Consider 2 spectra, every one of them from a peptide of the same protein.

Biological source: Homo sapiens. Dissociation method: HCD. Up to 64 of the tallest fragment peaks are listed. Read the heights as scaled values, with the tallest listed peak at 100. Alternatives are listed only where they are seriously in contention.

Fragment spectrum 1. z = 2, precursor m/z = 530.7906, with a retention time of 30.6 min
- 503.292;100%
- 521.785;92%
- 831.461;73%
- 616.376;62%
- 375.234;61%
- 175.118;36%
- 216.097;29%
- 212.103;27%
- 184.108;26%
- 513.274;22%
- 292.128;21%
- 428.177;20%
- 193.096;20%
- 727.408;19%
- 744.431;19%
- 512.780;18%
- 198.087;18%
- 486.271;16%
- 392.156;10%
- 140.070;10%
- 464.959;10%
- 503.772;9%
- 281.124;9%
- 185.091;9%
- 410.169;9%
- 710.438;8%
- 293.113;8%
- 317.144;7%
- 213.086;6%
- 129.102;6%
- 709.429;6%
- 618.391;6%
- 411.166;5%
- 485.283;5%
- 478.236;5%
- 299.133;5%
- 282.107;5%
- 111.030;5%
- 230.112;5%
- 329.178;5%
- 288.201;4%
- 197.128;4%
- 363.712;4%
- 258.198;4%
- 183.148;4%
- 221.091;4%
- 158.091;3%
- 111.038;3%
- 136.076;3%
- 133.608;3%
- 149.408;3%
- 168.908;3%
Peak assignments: 175.118 is y1 +R, 288.201 is y2 +I, 375.234 is y3 +S, 503.292 is y4 +Q, 616.376 is y5 +I, 744.431 is y6 +Q, 831.461 is y7 +S, 230.112 is b2 +QT, 317.144 is b3 +S, 158.091 is y1-17, 485.283 is y4-18, 486.271 is y4-17, 727.408 is y6-17, 363.712 is y6-18^2, 212.103 is b2-18, 213.086 is b2-17, 299.133 is b3-18, 428.177 is b4-17, 521.785 is precursor-18^2, 198.087 is internal-SQ-18, 216.097 is internal-SQ, 329.178 is internal-SQI
Interpretation: QTSQIQSIR
Assignment confidence: 99%

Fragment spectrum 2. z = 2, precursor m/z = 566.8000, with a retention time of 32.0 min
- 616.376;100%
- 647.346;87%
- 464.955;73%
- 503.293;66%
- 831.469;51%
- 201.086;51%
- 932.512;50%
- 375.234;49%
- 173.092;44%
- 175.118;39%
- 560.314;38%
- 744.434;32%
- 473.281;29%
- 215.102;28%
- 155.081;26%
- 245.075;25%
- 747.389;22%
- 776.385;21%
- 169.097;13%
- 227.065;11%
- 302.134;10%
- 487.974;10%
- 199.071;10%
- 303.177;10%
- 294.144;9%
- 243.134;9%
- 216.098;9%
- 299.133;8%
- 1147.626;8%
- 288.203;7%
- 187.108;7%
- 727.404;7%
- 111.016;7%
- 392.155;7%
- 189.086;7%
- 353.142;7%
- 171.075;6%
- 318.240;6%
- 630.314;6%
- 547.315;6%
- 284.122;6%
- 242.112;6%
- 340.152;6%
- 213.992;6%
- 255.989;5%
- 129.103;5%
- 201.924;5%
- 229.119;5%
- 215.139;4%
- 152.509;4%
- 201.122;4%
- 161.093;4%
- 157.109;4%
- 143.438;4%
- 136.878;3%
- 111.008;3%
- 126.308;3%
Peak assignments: 175.118 is y1 +R, 288.203 is y2 +I, 375.234 is y3 +S, 503.293 is y4 +Q, 616.376 is y5 +I, 744.434 is y6 +Q, 831.469 is y7 +S, 932.512 is y8 +T, 201.086 is b2 +AQ[+0.9840], 302.134 is b3 +T, 630.314 is b6 +SQI, 157.109 is y1-18, 727.404 is y6-17, 284.122 is b3-18, 173.092 is a2, 161.093 is internal-TS-28, 171.075 is internal-TS-18, 189.086 is internal-TS, 201.122 is internal-SI, 216.098 is internal-SQ
Interpretation: AQ[+0.9840]TSQIQSIR
Assignment confidence: 99%

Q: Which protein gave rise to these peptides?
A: Beta-crystallin A3 (CRYBA1, P05813).

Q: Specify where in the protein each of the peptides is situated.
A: AQTSQIQSIR (202-211), QTSQIQSIR (203-211).

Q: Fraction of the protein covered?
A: Coverage = 10/215 residues = 5%.